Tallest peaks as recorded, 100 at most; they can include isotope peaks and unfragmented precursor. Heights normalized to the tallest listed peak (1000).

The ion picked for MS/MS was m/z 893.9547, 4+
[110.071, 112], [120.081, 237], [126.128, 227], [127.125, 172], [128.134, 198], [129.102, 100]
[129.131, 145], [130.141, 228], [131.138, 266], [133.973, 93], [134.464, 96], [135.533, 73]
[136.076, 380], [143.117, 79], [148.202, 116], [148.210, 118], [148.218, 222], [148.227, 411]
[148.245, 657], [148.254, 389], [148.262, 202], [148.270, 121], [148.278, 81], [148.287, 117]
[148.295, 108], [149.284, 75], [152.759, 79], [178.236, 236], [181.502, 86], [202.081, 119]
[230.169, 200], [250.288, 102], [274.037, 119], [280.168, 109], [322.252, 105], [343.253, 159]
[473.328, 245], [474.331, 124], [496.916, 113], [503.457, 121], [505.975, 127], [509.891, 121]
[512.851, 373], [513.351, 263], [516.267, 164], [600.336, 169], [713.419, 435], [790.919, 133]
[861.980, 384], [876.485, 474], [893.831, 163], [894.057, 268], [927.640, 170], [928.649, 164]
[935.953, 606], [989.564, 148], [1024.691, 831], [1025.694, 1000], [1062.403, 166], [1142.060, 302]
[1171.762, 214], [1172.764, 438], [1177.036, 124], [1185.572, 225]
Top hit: [TMT6plex]-LPC[Carbamidomethyl]IYLVDSGGANLPWQAEIFPDRDHFGR, 90%
Modified residues: a TMT 6/10/11-plex tag on the N-terminus and carbamidomethylation on C3 | Precursor mass error: +0.7 ppm | Intensity explained: 34% | Protein: methylcrotonoyl-CoA carboxylase (MCCC2, A0ABI8ABF5) | Protein positions: 165-193 | Protein's organism: Felis catus
Peak labels: 935.953 is y15^2 | 876.485 is b5 | 713.419 is b4 | 136.076 is imm Y | 1142.060 is y20^2 | 131.138 is reporter | 120.081 is imm F | 130.141 is reporter | 126.128 is reporter | 1185.572 is y21^2 | 230.169 is tag ion | 128.134 is reporter | 127.125 is reporter | 600.336 is b3 | 516.267 is y4 | 343.253 is b1 | 989.564 is b6 | 129.131 is reporter | 202.081 is int. SGG | 110.071 is imm H

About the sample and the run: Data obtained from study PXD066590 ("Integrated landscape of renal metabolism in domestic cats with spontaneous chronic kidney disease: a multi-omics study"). Sample: Felis catus. Sample conditions: material: kidney medulla. Enzymatic digestion was performed using trypsin. Which instrument? Orbitrap Fusion Lumos.